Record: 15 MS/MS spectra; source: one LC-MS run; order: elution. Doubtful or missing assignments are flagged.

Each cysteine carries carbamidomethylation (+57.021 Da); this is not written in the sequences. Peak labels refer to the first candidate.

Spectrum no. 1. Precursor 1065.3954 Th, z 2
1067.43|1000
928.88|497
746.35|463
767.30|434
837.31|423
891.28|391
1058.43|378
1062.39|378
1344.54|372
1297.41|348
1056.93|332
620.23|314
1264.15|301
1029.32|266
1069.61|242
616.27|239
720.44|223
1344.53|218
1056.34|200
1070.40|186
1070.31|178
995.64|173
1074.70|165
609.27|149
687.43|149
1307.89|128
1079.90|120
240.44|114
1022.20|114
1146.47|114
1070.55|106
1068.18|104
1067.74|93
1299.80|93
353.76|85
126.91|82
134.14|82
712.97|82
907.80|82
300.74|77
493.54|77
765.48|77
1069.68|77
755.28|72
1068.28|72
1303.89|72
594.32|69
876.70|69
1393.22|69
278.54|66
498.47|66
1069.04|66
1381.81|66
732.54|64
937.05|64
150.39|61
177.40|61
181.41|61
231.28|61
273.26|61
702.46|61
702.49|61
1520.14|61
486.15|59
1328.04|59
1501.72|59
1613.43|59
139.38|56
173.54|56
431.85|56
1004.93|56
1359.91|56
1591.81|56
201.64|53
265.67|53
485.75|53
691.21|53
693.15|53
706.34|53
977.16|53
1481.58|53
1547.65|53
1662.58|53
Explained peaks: 609.27 [y6], 746.35 [y7 +H], 1297.41 [b10], 1146.47 [y12-17], 1070.40 [b9-98]
Possible peptides:
1. T[Phospho]LYEHY[Phospho]SGGESHNSSSSK, 0.45
2. T[Phospho]LY[Phospho]EHYSGGESHNSSSSK, 0.10

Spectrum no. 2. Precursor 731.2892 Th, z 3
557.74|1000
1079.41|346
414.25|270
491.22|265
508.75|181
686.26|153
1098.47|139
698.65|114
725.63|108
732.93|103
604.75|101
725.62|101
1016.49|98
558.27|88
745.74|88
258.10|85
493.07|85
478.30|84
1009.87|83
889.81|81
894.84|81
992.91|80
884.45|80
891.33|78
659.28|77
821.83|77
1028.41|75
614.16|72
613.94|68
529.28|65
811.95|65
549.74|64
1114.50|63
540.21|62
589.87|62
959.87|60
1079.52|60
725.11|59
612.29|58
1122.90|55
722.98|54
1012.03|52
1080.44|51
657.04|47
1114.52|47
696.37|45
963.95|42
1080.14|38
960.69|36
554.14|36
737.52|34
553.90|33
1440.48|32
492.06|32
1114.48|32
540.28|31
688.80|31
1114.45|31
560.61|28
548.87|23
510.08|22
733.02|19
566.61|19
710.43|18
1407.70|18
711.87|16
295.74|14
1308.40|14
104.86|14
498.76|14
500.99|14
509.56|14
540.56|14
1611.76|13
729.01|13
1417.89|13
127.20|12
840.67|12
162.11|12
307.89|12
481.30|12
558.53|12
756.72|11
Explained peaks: 414.25 [y4], 529.28 [y5 +D], 894.84 [y14^2+], 889.81 [b13^2+], 725.62 [precursor-17^3+]
Possible peptides:
1. HHEM[Oxidation]PREY[Phospho]NEDEDPAAR, 0.60

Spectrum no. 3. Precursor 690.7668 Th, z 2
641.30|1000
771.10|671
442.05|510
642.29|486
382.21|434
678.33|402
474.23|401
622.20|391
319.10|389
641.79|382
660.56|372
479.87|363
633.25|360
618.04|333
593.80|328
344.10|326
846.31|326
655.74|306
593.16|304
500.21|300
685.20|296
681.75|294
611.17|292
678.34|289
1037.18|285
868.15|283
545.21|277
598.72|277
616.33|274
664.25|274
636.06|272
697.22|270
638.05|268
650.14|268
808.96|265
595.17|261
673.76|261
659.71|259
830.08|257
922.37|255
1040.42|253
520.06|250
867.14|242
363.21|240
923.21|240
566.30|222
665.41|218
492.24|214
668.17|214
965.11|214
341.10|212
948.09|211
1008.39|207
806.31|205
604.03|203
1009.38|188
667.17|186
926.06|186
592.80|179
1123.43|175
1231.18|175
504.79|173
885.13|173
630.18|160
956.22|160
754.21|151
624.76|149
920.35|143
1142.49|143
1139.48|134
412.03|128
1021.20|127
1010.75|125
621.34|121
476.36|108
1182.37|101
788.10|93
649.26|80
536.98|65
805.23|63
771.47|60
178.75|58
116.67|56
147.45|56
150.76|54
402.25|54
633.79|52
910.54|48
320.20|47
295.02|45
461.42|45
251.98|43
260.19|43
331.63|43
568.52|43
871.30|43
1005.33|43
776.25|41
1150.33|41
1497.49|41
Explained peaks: 492.24 [y4], 678.33 [y6 +SV], 1008.39 [y8 +SY[Phospho]], 1123.43 [y9 +D], 474.23 [y4-18], 685.20 [b5-18], 871.30 [b7-18], 681.75 [precursor-18^2+]
Possible peptides:
1. EQDSY[Phospho]SVESEK, 0.65
2. EQDS[Phospho]YSVESEK, 0.25

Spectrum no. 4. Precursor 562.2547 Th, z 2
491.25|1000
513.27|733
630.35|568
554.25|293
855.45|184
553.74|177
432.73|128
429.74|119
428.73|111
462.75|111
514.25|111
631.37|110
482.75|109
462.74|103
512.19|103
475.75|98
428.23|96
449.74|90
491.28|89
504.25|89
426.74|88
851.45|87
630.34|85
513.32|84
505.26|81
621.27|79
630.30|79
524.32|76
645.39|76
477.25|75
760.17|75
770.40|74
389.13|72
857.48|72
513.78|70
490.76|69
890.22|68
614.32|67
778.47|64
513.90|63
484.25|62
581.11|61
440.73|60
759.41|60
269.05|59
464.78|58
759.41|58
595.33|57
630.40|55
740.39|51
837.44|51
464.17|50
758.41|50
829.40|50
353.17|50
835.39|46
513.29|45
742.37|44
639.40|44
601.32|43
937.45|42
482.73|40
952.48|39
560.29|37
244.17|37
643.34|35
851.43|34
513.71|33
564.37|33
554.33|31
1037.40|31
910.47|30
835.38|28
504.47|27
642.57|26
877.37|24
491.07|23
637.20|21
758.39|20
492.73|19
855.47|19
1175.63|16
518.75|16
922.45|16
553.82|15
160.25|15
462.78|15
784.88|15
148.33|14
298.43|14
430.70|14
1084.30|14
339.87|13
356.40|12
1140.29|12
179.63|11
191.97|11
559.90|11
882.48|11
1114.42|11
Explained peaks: 630.35 [y6], 758.41 [y7 +Q], 855.45 [y8 +P], 428.23 [y8^2+], 269.05 [b2 +TS[Phospho]], 740.39 [y7-18], 837.44 [y8-18], 462.74 [y9-98^2+], 513.27 [precursor-98^2+], 553.74 [precursor-17^2+]
Possible peptides:
1. TS[Phospho]PQPESGIK, 0.85

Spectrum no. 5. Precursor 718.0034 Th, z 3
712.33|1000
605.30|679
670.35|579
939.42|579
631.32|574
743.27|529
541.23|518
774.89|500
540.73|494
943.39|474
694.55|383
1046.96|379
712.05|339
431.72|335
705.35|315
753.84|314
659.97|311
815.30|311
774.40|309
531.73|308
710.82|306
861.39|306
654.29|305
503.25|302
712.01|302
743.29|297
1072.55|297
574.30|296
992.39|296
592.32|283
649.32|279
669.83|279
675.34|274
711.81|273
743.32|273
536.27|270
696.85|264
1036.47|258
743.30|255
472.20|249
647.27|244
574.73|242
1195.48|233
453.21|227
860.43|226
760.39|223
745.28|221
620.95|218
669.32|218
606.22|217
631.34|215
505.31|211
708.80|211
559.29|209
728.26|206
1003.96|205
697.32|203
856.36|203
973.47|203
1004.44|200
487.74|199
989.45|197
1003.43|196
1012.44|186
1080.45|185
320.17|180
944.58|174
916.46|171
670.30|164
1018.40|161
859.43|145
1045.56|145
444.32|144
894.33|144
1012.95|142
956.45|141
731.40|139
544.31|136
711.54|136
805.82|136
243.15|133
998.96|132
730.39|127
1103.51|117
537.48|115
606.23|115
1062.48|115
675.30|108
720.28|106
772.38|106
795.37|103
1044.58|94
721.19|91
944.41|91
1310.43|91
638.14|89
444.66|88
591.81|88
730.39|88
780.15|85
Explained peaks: 606.22 [y4], 743.27 [y5 +H], 856.36 [y6 +L], 943.39 [y7 +S], 472.20 [y7^2+], 1080.45 [y8 +H], 540.73 [y8^2+], 647.27 [y11^2+ +GGV], 711.81 [y12^2+ +E], 503.25 [b5], 631.32 [b6 +Q], 730.39 [b7 +V], 859.43 [b8 +E], 916.46 [b9 +G], 973.47 [b10 +G], 1072.55 [b11 +V], 605.30 [b12^2+ +H], 705.35 [b14^2+ +SL], 1003.43 [b18^2+], 531.73 [y8-18^2+], 939.42 [y17-17^2+], 989.45 [y18-18^2+], 956.45 [b10-17], 696.85 [b14-17^2+], 712.01 [precursor-18^3+], 712.33 [precursor-17^3+], 541.23 [y8^2+ iso1]
Possible peptides:
1. RTSSAQVEGGVHSLHSY[Phospho]EK, 0.99

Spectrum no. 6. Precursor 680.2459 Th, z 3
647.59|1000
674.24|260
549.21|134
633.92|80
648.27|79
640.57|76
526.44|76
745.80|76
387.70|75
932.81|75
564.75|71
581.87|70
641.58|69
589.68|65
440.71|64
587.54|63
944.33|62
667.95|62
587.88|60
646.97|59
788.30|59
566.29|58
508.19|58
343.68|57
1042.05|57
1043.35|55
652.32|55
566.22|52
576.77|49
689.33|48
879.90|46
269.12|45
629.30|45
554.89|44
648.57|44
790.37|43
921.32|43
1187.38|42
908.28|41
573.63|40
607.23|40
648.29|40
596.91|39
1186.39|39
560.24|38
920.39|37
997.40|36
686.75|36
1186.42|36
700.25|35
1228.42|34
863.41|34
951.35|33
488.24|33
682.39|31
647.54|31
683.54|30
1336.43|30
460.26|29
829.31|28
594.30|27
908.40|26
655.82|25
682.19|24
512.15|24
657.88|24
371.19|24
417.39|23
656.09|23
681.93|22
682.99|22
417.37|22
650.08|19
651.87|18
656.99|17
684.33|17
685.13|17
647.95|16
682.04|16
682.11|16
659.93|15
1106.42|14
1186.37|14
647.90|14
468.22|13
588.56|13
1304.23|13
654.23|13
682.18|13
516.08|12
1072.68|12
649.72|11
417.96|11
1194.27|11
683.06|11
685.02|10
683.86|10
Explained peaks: 460.26 [y3 +RER], 343.68 [y5^2+ +PE], 566.22 [y8^2+ +YDS[Phospho]], 549.21 [y11^3+ +Y[Phospho]RD], 908.28 [b6], 1186.37 [b8 +YD], 932.81 [b13^2+], 951.35 [y7-17], 647.59 [precursor-98^3+], 674.24 [precursor-18^3+]
Possible peptides:
1. YDDY[Phospho]RDYDS[Phospho]PERER, 0.50
2. YDDY[Phospho]RDY[Phospho]DSPERER, 0.15
3. Y[Phospho]DDYRDYDS[Phospho]PERER, 0.15
4. Y[Phospho]DDYRDY[Phospho]DSPERER, 0.05

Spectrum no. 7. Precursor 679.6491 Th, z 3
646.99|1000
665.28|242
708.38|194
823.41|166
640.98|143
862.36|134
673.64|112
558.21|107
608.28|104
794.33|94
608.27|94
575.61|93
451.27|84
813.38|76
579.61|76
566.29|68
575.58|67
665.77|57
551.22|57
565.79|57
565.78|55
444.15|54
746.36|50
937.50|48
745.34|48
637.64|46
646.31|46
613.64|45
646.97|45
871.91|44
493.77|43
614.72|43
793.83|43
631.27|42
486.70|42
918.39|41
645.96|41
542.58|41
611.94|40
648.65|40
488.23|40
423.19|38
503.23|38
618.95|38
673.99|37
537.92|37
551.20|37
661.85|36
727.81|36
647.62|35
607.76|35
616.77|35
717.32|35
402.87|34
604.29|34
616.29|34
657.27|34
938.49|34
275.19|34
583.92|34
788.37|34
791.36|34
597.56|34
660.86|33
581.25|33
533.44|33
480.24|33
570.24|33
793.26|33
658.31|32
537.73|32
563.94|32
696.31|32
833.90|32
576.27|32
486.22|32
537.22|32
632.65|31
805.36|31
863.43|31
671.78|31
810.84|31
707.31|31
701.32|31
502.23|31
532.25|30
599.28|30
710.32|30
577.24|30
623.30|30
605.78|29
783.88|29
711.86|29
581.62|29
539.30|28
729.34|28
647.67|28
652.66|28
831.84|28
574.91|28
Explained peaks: 708.38 [y7], 823.41 [y8 +D], 565.79 [y11^2+ +GHI], 623.30 [y12^2+ +D], 793.83 [y15^2+ +SS[Phospho]S], 862.36 [y16^2+ +H], 608.27 [y17^3+ +V], 645.96 [y18^3+ +L], 451.27 [b4], 551.22 [b10^2+], 607.76 [b11^2+ +I], 665.28 [b12^2+ +D], 658.31 [y13-17^2+], 701.32 [y14-98^2+], 813.38 [y16-98^2+], 502.23 [b10-98^2+], 616.29 [b12-98^2+], 646.99 [precursor-98^3+], 673.64 [precursor-18^3+]
Possible peptides:
1. TLVHSS[Phospho]SDGHIDPQHAAGK, 0.35
2. TLVHS[Phospho]SSDGHIDPQHAAGK, 0.30
3. TLVHSSS[Phospho]DGHIDPQHAAGK, 0.25

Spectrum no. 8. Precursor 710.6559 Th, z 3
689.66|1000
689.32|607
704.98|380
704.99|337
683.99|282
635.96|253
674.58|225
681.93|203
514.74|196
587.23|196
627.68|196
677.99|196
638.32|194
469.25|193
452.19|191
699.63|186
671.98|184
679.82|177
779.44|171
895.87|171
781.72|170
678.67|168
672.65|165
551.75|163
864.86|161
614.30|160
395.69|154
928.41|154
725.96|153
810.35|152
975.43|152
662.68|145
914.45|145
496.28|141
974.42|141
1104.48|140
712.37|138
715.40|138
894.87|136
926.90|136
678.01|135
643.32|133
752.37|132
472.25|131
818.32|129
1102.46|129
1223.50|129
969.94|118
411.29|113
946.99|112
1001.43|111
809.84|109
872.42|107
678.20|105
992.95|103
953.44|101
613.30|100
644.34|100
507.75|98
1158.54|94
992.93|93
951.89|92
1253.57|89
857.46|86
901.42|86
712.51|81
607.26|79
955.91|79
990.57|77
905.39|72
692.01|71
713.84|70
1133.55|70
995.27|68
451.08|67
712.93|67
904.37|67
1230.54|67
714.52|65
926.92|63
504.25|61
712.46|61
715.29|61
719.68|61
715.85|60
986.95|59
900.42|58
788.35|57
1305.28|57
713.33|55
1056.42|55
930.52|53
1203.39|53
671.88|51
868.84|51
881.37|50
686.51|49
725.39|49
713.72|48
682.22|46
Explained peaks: 504.25 [y4], 452.19 [y6^2+ +Y[Phospho]R], 974.42 [y7 +A], 1102.46 [y8 +Q], 1230.54 [y9 +Q], 496.28 [b4], 643.32 [b5 +M[Oxidation]], 900.42 [b7 +EQ], 514.74 [b8^2+ +Q], 614.30 [b10^2+ +QA], 926.90 [b14^2+], 607.26 [y9-17^2+], 677.99 [precursor-98^3+], 689.32 [precursor-64^3+], 704.98 [precursor-17^3+], 689.66 [precursor-64^3+ iso1], 975.43 [y7 iso1]
Possible peptides:
1. RPLEM[Oxidation]EQQQAY[Phospho]RPEMK, 0.99

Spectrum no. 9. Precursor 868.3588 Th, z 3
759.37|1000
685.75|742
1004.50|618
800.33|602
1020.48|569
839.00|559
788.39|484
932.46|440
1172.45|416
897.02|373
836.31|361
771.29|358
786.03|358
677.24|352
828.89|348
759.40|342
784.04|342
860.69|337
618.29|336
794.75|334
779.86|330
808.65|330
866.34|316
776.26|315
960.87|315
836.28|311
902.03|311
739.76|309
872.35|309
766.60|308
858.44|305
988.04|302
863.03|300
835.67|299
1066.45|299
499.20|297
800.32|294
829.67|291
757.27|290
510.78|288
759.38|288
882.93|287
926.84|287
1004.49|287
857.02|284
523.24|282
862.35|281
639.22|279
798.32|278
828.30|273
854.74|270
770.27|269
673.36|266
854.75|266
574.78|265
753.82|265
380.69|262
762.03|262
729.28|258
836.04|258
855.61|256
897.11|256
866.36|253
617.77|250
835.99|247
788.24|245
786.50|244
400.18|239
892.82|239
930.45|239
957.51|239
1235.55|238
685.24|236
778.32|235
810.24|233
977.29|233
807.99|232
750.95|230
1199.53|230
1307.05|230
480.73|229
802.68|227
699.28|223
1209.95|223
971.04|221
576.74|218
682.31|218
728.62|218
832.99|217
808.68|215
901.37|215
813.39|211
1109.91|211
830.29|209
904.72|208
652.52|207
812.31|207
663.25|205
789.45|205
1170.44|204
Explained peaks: 673.36 [y7], 788.39 [y8 +D], 932.46 [y10 +GS], 682.31 [y15^2+], 685.24 [b11^2+], 757.27 [b13^2+ +SG], 836.31 [b15^2+ +AS], 1109.91 [b22^2+], 862.35 [precursor-18^3+]
Possible peptides:
1. QRAS[Phospho]QDTEDEESGASGSDSGGSPLR, 0.70
2. QRASQDT[Phospho]EDEESGASGSDSGGSPLR, 0.15

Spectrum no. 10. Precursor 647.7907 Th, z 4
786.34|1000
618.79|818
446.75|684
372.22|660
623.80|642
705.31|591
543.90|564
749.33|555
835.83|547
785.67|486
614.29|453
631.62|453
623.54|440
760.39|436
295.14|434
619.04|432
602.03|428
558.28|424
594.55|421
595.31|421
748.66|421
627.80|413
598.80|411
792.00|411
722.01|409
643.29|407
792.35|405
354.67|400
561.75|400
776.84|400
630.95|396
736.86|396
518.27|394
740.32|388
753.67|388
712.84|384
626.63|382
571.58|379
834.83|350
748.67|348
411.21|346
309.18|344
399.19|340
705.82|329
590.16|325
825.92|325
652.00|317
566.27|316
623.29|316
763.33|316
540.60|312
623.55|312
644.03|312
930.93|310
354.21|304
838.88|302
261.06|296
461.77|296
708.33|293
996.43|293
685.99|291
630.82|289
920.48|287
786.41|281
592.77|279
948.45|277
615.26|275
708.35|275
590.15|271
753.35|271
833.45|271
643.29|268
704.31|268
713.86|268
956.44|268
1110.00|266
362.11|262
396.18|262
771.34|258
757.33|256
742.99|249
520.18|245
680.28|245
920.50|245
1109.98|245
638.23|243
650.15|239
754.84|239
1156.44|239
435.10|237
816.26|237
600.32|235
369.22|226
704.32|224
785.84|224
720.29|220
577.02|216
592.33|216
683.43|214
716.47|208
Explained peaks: 372.22 [y4], 600.32 [y6 +PM], 834.83 [y15^2+], 748.66 [y20^3+], 708.33 [b6], 354.67 [b6^2+], 411.21 [b7^2+ +L], 920.48 [b8 +V], 354.21 [y4-18], 757.33 [y14-98^2+], 785.84 [y15-98^2+], 956.44 [y18-98^2+], 996.43 [y18-18^2+], 623.29 [precursor-98^4+], 643.29 [precursor-18^4+], 623.54 [precursor-98^4+ iso1], 623.55 [precursor-98^4+ iso1], 623.80 [precursor-98^4+ iso2]
Possible peptides:
1. SKEPHELVGSS[Phospho]PHREAS[Phospho]PMPGAK, 0.65
2. SKEPHELVGS[Phospho]SPHREAS[Phospho]PMPGAK, 0.15
3. SKEPHELVGS[Phospho]S[Phospho]PHREASPMPGAK, 0.10

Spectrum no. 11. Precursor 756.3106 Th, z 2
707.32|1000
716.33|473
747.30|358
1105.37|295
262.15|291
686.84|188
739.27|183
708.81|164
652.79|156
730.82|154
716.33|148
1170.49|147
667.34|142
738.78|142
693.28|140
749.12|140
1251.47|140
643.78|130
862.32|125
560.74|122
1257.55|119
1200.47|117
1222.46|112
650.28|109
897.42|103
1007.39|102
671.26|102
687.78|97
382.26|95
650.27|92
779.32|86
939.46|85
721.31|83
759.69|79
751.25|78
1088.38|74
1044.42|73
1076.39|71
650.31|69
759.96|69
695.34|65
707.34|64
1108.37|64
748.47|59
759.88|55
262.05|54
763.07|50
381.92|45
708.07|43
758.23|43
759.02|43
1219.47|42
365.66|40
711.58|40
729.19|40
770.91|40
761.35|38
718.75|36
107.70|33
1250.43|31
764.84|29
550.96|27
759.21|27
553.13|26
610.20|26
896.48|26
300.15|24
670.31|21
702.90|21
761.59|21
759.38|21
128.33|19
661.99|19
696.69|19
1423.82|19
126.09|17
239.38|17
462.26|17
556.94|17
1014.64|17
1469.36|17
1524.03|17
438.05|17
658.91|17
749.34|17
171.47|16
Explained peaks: 262.15 [y2 +SR], 862.32 [y6], 1105.37 [y7 +Y[Phospho]], 687.78 [y9^2+ +RI], 650.28 [b4], 779.32 [b5 +E], 707.32 [precursor-98^2+], 747.30 [precursor-18^2+], 729.19 [internal IY[Phospho]EY[Phospho]]
Possible peptides:
1. HRIY[Phospho]EY[Phospho]VESR, 0.75
2. HRIY[Phospho]EYVES[Phospho]R, 0.15

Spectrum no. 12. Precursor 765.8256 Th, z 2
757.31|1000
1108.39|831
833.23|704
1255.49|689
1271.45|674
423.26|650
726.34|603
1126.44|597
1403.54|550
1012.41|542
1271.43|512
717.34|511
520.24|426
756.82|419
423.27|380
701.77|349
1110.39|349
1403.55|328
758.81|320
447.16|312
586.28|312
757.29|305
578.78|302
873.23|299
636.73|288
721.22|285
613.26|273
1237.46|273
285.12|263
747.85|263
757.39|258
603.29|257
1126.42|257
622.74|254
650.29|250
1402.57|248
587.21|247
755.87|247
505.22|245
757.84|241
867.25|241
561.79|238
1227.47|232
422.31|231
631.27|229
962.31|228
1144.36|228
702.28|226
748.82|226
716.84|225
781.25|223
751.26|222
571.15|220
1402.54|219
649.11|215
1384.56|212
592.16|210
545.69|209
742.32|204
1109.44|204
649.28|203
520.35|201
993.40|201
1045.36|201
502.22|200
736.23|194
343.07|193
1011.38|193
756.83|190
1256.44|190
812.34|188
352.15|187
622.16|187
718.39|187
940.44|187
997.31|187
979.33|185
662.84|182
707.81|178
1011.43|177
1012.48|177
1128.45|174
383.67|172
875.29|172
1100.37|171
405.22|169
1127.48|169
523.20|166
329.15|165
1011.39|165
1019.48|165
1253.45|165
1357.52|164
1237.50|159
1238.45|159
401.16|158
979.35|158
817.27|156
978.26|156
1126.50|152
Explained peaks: 423.26 [y3 +YLK], 1011.39 [y7], 1126.44 [y8 +D], 1255.49 [y9 +E], 1402.54 [y10 +F], 701.77 [y10^2+], 405.22 [b3 +KFE], 520.24 [b4 +D], 649.28 [b5 +E], 979.35 [b7 +Y[Phospho]S], 1108.39 [b8 +E], 1271.45 [b9 +Y], 993.40 [y7-18], 1237.46 [y9-18], 1238.45 [y9-17], 631.27 [b5-18], 875.29 [b6-17], 962.31 [b7-17], 545.69 [b8-18^2+], 1253.45 [b9-18], 716.84 [precursor-98^2+], 756.82 [precursor-18^2+], 757.31 [precursor-17^2+], 1403.55 [y10 iso1]
Possible peptides:
1. KFEDEY[Phospho]SEYLK, 0.99

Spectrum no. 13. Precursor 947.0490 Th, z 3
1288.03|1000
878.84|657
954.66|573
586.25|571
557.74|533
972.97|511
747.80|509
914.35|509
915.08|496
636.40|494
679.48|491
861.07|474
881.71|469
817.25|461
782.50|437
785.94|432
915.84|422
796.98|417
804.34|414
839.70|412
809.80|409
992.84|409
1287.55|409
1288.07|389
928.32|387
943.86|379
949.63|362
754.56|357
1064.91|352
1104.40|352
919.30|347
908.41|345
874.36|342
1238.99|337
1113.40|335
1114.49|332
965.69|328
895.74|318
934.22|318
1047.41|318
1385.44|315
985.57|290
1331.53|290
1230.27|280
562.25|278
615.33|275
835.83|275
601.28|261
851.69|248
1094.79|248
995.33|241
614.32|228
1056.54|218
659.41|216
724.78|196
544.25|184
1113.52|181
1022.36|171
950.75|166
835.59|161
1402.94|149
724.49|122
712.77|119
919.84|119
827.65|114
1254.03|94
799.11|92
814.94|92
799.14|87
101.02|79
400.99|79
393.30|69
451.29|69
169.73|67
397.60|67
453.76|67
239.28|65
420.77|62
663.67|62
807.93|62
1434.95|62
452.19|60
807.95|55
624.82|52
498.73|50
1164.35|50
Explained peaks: no assignments
Possible peptides: unassigned

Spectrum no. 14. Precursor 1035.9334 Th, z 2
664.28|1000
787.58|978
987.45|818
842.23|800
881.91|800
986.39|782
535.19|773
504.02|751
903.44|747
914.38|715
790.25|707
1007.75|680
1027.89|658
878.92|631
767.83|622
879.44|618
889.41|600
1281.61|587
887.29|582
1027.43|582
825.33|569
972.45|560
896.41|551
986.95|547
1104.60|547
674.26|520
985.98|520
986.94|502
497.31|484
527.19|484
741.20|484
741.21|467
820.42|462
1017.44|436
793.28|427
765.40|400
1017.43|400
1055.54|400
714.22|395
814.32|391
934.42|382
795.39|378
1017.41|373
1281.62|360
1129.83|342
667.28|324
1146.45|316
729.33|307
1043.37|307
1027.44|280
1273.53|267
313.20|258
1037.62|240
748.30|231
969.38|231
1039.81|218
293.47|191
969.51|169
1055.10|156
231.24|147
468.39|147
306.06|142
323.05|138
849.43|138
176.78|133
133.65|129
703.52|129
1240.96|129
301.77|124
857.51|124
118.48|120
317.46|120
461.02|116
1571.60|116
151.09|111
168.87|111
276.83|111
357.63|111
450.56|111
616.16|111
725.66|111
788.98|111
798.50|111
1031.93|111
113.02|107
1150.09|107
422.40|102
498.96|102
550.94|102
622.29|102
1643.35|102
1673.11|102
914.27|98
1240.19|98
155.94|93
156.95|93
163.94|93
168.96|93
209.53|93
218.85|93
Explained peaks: 1055.54 [y8], 1281.62 [y10 +PE], 790.25 [b6], 887.29 [b7 +P], 986.94 [precursor-98^2+], 1027.43 [precursor-17^2+]
Possible peptides:
1. NFMES[Phospho]TPEPRPNEWEK, 0.30
2. NFMEST[Phospho]PEPRPNEWEK, 0.25

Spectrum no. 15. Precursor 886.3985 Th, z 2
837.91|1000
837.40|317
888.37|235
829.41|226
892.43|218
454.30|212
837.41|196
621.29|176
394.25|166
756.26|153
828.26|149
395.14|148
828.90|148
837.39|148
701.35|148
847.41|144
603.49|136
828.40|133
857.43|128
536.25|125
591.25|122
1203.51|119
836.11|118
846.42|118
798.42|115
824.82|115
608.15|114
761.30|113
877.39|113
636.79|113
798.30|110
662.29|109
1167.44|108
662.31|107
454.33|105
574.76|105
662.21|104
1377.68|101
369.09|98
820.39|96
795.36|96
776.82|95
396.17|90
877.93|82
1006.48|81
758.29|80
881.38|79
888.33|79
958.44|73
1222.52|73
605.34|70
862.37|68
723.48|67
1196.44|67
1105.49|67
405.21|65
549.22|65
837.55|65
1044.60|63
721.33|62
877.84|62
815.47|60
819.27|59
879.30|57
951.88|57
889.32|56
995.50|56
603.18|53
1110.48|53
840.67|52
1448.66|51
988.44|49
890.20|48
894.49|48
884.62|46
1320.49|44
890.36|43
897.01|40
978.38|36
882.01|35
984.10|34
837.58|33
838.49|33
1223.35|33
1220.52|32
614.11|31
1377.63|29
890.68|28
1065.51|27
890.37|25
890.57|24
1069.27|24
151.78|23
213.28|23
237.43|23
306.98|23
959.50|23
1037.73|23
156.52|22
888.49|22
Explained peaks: 454.30 [y4], 621.29 [y5 +S[Phospho]], 795.36 [y7 +SS], 892.43 [y8 +P], 1110.48 [y10 +SM], 1377.63 [y13 +PGL], 395.14 [b3 +RAS[Phospho]], 549.22 [b5 +PG], 662.31 [b6 +L], 862.37 [b8-18], 1220.52 [b12-98], 837.40 [precursor-98^2+], 877.39 [precursor-18^2+]
Possible peptides:
1. RAS[Phospho]PGLSMPSSS[Phospho]PPIK, 0.50
2. RAS[Phospho]PGLS[Phospho]MPSSSPPIK, 0.25
3. RAS[Phospho]PGLSMPSS[Phospho]SPPIK, 0.05
4. RAS[Phospho]PGLSMPS[Phospho]SSPPIK, 0.05

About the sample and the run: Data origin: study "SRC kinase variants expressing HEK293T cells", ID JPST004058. The material is from Homo sapiens. Sample details: strain: HEK293T; material: cell lysate; extract: TiO2 phosphopeptide enrichment. Proteins were proteolysed with trypsin.